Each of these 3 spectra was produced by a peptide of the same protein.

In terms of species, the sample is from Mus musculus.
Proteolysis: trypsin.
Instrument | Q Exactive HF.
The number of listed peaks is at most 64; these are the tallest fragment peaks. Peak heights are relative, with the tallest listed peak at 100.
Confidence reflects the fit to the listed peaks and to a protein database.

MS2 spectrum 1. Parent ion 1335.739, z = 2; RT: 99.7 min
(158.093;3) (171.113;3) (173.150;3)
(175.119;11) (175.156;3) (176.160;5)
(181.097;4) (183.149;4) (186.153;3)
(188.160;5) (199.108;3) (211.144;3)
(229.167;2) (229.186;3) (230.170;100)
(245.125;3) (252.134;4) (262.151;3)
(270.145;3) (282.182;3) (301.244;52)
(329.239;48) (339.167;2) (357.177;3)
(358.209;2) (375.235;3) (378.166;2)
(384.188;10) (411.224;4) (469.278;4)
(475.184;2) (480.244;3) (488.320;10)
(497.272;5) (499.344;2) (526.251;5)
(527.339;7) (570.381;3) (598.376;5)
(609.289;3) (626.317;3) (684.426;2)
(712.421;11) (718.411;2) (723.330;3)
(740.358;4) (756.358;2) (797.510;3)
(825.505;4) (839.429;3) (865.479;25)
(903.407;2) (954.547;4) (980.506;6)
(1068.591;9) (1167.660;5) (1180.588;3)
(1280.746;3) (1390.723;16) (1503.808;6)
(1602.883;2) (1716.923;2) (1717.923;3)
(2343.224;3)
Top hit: [+229.1629]-VPTANLENVLPLAEDFTEILSR [almost certain]
Matched peaks:
(158.093;3)(y1-NH3) (171.113;3)(int. PT-CO) (173.150;3)(?)
(175.119;11)(y1) (175.156;3)(?) (176.160;5)(?)
(181.097;4)(int. PT-H2O) (183.149;4)(int. LP-CO) (186.153;3)(?)
(188.160;5)(?) (199.108;3)(int. PT) (211.144;3)(int. LP)
(229.167;2)(?) (229.186;3)(?) (230.170;100)(whole tag)
(245.125;3)(y2-NH3) (252.134;4)(int. PTA-H2O) (262.151;3)(y2)
(270.145;3)(int. PTA) (282.182;3)(int. PLA) (301.244;52)(a1)
(329.239;48)(b1) (339.167;2)(int. NLE-H2O) (357.177;3)(int. NLE)
(358.209;2)(y3-NH3) (375.235;3)(y3) (378.166;2)(int. FTE)
(384.188;10)(int. PTAN) (411.224;4)(int. PLAE) (469.278;4)(?)
(475.184;2)(?) (480.244;3)(?) (488.320;10)(y4)
(497.272;5)(int. PTANL) (499.344;2)(a3) (526.251;5)(int. PLAED)
(527.339;7)(b3) (570.381;3)(a4) (598.376;5)(b4)
(609.289;3)(?) (626.317;3)(int. PTANLE) (684.426;2)(a5)
(712.421;11)(b5) (718.411;2)(y6) (723.330;3)(?)
(740.358;4)(?) (756.358;2)(?) (797.510;3)(a6)
(825.505;4)(b6) (839.429;3)(?) (865.479;25)(y7)
(903.407;2)(?) (954.547;4)(b7) (980.506;6)(y8)
(1068.591;9)(b8) (1167.660;5)(b9) (1180.588;3)(y10)
(1280.746;3)(b10) (1390.723;16)(y12) (1503.808;6)(y13)
(1602.883;2)(y14) (1716.923;2)(y15) (1717.923;3)(y15 iso1)
(2343.224;3)(?)

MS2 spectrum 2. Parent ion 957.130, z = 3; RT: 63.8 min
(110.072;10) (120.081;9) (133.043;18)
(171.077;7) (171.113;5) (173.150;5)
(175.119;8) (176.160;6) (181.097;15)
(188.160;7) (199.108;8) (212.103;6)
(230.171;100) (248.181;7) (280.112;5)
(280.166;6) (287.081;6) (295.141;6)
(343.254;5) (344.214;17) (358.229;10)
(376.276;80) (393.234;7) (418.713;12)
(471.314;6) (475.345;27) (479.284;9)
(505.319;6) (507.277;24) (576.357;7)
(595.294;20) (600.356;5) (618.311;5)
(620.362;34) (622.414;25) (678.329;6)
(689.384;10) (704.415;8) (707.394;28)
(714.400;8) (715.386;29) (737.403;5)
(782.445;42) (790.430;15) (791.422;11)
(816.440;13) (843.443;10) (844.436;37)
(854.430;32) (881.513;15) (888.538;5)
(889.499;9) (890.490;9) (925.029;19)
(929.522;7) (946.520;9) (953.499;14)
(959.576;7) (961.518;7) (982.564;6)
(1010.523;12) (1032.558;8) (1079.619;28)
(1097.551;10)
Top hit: [+229.1629]-NYLSM[+15.9949]VGSC[+57.0215]C[+57.0215]TSANPTVC[+57.0215]FVK[+229.1629] [almost certain]
Matched peaks:
(110.072;10)(?) (120.081;9)(imm F) (133.043;18)(imm C(cam))
(171.077;7)(?) (171.113;5)(int. PT-CO) (173.150;5)(?)
(175.119;8)(?) (176.160;6)(?) (181.097;15)(int. PT-H2O)
(188.160;7)(?) (199.108;8)(int. PT) (212.103;6)(int. NP)
(230.171;100)(whole tag) (248.181;7)(?) (280.112;5)(?)
(280.166;6)(?) (287.081;6)(?) (295.141;6)(?)
(343.254;5)(?) (344.214;17)(b1) (358.229;10)(?)
(376.276;80)(y1) (393.234;7)(?) (418.713;12)(?)
(471.314;6)(?) (475.345;27)(y2) (479.284;9)(a2)
(505.319;6)(?) (507.277;24)(b2) (576.357;7)(?)
(595.294;20)(?) (600.356;5)(?) (618.311;5)(?)
(620.362;34)(b3) (622.414;25)(y3) (678.329;6)(?)
(689.384;10)(b4-H2O) (704.415;8)(?) (707.394;28)(b4)
(714.400;8)(?) (715.386;29)(?) (737.403;5)(?)
(782.445;42)(y4) (790.430;15)(b5-CH4SO) (791.422;11)(?)
(816.440;13)(?) (843.443;10)(?) (844.436;37)(?)
(854.430;32)(b5) (881.513;15)(y5) (888.538;5)(?)
(889.499;9)(b6-CH4SO) (890.490;9)(?) (925.029;19)(?)
(929.522;7)(?) (946.520;9)(b7-CH4SO) (953.499;14)(b6)
(959.576;7)(?) (961.518;7)(?) (982.564;6)(y6)
(1010.523;12)(b7) (1032.558;8)(?) (1079.619;28)(y7)
(1097.551;10)(b8)

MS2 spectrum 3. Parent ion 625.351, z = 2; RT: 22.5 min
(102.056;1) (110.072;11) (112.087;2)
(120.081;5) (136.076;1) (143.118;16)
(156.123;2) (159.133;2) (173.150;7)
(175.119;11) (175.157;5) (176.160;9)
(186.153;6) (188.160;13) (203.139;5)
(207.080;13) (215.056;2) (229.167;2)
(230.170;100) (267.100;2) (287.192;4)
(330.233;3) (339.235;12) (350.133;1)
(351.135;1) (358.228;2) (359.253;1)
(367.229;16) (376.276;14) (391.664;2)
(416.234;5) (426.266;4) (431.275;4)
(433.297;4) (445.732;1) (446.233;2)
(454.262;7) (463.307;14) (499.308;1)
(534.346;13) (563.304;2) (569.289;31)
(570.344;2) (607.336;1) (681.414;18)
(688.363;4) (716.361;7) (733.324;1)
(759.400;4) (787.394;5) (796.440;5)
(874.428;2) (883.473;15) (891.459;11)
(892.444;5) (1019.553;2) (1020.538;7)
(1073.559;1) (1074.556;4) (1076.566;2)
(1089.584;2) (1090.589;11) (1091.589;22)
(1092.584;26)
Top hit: [+229.1629]-HSDFASK[+229.1629] [almost certain]
Matched peaks:
(102.056;1)(?) (110.072;11)(imm H) (112.087;2)(?)
(120.081;5)(imm F) (136.076;1)(?) (143.118;16)(?)
(156.123;2)(?) (159.133;2)(?) (173.150;7)(?)
(175.119;11)(?) (175.157;5)(?) (176.160;9)(?)
(186.153;6)(?) (188.160;13)(?) (203.139;5)(?)
(207.080;13)(?) (215.056;2)(?) (229.167;2)(?)
(230.170;100)(whole tag) (267.100;2)(?) (287.192;4)(?)
(330.233;3)(?) (339.235;12)(a1) (350.133;1)(int. SDF)
(351.135;1)(?) (358.228;2)(?) (359.253;1)(y1-NH3)
(367.229;16)(b1) (376.276;14)(y1) (391.664;2)(?)
(416.234;5)(?) (426.266;4)(a2) (431.275;4)(?)
(433.297;4)(?) (445.732;1)(?) (446.233;2)(?)
(454.262;7)(b2) (463.307;14)(y2) (499.308;1)(?)
(534.346;13)(y3) (563.304;2)(?) (569.289;31)(b3)
(570.344;2)(?) (607.336;1)(?) (681.414;18)(y4)
(688.363;4)(a4) (716.361;7)(b4) (733.324;1)(?)
(759.400;4)(a5) (787.394;5)(b5) (796.440;5)(y5)
(874.428;2)(b6) (883.473;15)(y6) (891.459;11)(?)
(892.444;5)(?) (1019.553;2)(?) (1020.538;7)(?)
(1073.559;1)(?) (1074.556;4)(?) (1076.566;2)(?)
(1089.584;2)(?) (1090.589;11)(?) (1091.589;22)(?)
(1092.584;26)(?)

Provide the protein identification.
Vitamin D-binding protein (Gc, P21614).

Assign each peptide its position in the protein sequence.
NYLSMVGSCCTSANPTVCFVK (181-201), VPTANLENVLPLAEDFTEILSR (243-264), HSDFASK (445-451).

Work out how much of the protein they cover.
Sequence coverage is 11% (50 of 476 residues).